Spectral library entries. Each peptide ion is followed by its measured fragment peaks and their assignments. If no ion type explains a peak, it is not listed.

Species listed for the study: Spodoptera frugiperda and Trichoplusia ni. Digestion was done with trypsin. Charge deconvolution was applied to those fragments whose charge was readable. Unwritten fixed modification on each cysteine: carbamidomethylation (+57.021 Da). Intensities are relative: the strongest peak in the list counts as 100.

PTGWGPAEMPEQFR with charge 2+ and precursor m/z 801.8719
120.082	5	Imm-F
159.092	5	Imm-W
171.114	7	a2
175.120	6	y1
199.109	8	b2
238.120	7	b3-H2O
256.131	7	b3
676.344	32	y5
807.387	24	y6
936.421	17	y7
1007.463	9	y8
1104.515	71	y9
1161.534	100	y10
1404.644	19	y12
1505.712	8	y13
Reliability: very high